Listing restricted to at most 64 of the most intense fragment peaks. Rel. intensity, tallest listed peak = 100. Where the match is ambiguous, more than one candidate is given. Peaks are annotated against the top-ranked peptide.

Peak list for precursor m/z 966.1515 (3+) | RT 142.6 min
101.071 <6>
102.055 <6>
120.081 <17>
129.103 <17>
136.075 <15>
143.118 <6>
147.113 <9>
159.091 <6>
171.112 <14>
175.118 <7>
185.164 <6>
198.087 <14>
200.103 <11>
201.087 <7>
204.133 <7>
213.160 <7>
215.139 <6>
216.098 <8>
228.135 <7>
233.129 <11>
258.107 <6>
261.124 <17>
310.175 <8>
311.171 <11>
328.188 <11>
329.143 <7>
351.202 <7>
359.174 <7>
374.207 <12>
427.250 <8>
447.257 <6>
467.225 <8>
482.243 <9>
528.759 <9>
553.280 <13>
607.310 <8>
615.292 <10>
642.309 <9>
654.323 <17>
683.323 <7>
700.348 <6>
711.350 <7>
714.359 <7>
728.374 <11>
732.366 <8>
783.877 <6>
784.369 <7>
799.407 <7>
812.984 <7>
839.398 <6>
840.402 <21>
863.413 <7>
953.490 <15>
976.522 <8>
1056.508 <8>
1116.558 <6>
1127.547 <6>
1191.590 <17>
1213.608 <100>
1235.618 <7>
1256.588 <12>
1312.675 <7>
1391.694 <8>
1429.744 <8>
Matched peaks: 147.113 [y_1 +K], 204.133 [y_2 +G], 351.202 [y_3 +F], 482.243 [y_4 +M], 553.280 [y_5 +A], 654.323 [y_6 +T], 840.402 [y_7 +W], 953.490 [y_8 +L], 1116.558 [y_9 +Y], 1213.608 [y_10 +P], 607.310 [y_10^2], 1312.675 [y_11 +V], 171.112 [b_2 +VA], 615.292 [b_6], 728.374 [b_7 +L], 799.407 [b_8 +A], 1056.508 [b_10 +QE], 1127.547 [b_11 +A], 1256.588 [b_12 +E], 129.103 [y_1-18], 467.225 [b_5-17], 711.350 [b_7-17], 143.118 [a_2], 198.087 [int. NT-18], 200.103 [int. AQ], 201.087 [int. EA], 216.098 [int. NT], 228.135 [int. IN], 233.129 [int. PY-28], 258.107 [int. QE], 261.124 [int. PY], 329.143 [int. AQE], 359.174 [int. NML], 374.207 [int. PYL], 732.366 [int. PYLWTA], 101.071 [Imm-Q], 102.055 [Imm-E], 120.081 [Imm-F], 136.075 [Imm-Y], 159.091 [Imm-W]
Possible sequences:
1. VAAQNMLAQEAEINTVPYLWTAMFGK: confident, 99%
Chemical formula: C131H202N32O38S2; Monoisotopic mass: 2895.4299 Da; Explained intensity: 72%; Protein's organism: Mus musculus; Residues the ladder does not order: V1-A2, A3-M6, Q9-E10, I13-T15

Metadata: Derived from Mus musculus. Sample details: genotype: wild type; material: forebrain; extract: integral membrane fraction (carbonate-extracted); time: adult. The peptides come from proteins digested with trypsin.